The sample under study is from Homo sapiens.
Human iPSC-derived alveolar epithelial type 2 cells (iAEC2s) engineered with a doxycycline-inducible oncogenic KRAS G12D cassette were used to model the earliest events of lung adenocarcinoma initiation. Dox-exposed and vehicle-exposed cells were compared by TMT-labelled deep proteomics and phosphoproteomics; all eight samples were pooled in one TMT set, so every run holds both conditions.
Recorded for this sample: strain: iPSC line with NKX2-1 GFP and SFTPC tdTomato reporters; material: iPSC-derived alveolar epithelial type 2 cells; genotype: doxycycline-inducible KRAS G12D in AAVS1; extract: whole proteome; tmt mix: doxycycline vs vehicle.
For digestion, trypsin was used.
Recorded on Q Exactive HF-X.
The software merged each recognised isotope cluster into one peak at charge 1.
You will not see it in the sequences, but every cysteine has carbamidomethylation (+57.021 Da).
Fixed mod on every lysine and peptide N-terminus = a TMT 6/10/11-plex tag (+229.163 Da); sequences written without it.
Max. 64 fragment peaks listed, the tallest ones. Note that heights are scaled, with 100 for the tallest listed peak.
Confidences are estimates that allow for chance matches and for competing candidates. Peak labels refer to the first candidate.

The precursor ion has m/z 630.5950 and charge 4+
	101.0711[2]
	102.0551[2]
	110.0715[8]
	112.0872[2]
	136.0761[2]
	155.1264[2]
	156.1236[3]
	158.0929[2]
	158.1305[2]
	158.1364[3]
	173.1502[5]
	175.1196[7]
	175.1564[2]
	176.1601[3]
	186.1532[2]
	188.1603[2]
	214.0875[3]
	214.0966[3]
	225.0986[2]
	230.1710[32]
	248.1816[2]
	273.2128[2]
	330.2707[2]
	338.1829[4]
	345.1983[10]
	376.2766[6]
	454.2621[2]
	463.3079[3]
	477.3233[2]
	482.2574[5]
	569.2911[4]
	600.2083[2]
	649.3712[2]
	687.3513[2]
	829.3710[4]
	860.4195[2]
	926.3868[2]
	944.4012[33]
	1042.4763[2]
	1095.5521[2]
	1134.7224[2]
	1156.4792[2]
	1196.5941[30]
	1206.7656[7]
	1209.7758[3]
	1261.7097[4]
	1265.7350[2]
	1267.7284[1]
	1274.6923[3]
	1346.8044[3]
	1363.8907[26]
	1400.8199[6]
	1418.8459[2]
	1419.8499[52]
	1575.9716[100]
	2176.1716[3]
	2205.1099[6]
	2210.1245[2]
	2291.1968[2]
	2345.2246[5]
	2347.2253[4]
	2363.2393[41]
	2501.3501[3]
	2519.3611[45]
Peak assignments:
ion	m/z
y_1 +K	376.2766
y_2 +S	463.3079
y_4 +GE	649.3712
y_6 +KK	1363.8907
y_8 +PD	1575.9716
b_1 +D	345.1983
b_2 +H	482.2574
b_3 +S	569.2911
b_5 +ME	829.3710
b_6 +D	944.4012
b_8 +PD	1156.4792
b_6-H2O	926.3868
a_2	454.2621
parent	2519.3611
imm(E)	102.0551
imm(H)	110.0715
tag ion	230.1710
Peptide call: DHSMEDPDKKGESK
Chance of being right: 0.99
Close rivals: none in contention
Precursor error: +0.0 ppm | Share of listed intensity explained: 53% | Bonds covered: 9 of 13 | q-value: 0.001 | Protein match: (E3-independent) E2 ubiquitin-conjugating enzyme (UBE2O, Q9C0C9) | Protein positions: 409-422 | Species: Homo sapiens | Precursor neutral mass: 2518.351 Da | Order not fixed by the main ion series: M4-E5, P7-D8, G11-E12